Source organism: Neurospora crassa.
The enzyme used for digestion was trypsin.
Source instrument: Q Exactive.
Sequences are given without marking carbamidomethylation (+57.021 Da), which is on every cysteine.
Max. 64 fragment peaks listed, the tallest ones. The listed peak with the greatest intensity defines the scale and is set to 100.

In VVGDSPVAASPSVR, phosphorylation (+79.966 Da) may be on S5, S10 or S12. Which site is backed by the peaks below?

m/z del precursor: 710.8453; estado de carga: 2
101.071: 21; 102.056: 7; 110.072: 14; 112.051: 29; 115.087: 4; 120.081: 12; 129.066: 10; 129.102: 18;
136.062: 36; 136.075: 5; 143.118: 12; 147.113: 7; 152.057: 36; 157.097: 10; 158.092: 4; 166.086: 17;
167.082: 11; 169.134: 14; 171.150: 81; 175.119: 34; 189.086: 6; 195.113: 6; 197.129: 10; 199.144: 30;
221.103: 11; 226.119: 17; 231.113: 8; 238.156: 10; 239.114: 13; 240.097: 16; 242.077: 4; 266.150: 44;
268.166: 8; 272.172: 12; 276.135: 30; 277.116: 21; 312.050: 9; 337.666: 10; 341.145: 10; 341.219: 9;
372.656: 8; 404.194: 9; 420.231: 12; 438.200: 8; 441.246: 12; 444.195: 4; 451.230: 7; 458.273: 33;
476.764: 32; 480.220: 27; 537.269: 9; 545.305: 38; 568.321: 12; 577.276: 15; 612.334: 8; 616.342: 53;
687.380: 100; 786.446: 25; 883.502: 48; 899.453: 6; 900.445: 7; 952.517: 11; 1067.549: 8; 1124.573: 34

Localization to S5 is in line with y6 at 616.342, y7 at 687.380 and y9 at 883.502; localization to S10 is not. S5 accounts for y6 at 616.342, y7 at 687.380 and y9 at 883.502, which S12 cannot do. The location is S5: VVGDS(+79.97)PVAASPSVR.

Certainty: 99%
Fragment annotation: 129.102 is internal-VG-CO | 157.097 is internal-VG | 158.092 is y1-NH3 | 169.134 is internal-PV-CO | 171.150 is a2 | 175.119 is y1 | 197.129 is internal-PV | 199.144 is b2 | 238.156 is b3-H2O | 268.166 is internal-PVA | 441.246 is y4-NH3 | 458.273 is y4 | 476.764 is y10-H3PO4++ | 537.269 is b6-H3PO4 | 545.305 is y5 | 616.342 is y6 | 687.380 is y7 | 786.446 is y8 | 883.502 is y9 | 952.517 is y10-H3PO4 | 1067.549 is y11-H3PO4 | 1124.573 is y12-H3PO4